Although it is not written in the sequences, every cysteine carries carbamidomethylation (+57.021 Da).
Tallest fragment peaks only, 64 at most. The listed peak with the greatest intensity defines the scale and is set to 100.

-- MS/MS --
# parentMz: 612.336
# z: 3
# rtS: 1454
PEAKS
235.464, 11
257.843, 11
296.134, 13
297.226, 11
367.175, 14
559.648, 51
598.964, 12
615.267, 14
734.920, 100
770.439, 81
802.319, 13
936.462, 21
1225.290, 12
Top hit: SAHAPALLYREPPSAVR, about even
Marked peaks: b3+ (296.134); b4+ (367.175); y15+++ (559.648); y13++ (734.920); y14++ (770.439)

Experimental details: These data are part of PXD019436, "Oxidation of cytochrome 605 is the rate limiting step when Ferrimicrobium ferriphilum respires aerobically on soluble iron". The sample comes from Ferrimicrobium acidiphilum DSM 19497. Sample details: strain: DSM 19497; material: cells. Protease used: trypsin. The instrument in this experiment was Orbitrap Fusion; ions were fragmented by HCD.